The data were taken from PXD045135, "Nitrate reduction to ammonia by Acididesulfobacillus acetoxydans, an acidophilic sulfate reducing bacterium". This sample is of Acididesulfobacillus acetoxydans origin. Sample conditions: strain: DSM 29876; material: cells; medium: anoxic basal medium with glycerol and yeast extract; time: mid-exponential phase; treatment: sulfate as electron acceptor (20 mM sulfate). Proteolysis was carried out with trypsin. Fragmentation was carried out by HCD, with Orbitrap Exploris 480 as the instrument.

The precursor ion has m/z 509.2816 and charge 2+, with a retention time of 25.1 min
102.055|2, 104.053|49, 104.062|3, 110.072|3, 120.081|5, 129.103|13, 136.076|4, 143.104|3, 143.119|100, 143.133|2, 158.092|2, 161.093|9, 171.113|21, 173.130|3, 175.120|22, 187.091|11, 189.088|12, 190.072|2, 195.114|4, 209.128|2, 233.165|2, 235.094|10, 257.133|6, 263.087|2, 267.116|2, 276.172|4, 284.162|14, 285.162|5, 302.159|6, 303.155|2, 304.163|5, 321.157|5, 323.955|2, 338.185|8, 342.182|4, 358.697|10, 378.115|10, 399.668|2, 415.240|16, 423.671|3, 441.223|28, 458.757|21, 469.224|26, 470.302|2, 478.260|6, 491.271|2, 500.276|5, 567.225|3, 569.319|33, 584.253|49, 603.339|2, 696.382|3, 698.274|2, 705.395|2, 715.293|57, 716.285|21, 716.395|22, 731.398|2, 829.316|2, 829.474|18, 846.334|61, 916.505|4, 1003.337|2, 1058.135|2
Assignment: TSLFKHER (99%)
Mods: none | Molecular formula: C45H72N14O13 | Calculated monoisotopic mass: 1016.5403 Da | Precursor mass error: +8.2 ppm | Bond coverage: 7 of 7 | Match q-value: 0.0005 | Protein's organism: Acididesulfobacillus acetoxydans | Neutral mass: 1016.549 Da | Stretches of unproven order: none
Peak identities:
mz,ion
569.319,y4
441.223,y3
175.120,y1
716.395,y5
458.757,y7++
829.474,y6
415.240,y6++
284.162,b3-H2O
189.088,b2
358.697,y5++
161.093,a2
304.163,y2
120.081,imm F
500.276,prec-H2O++
285.162,y4++
916.505,y7
110.072,imm H
696.382,b6-H2O
158.092,y1-NH3
102.055,imm E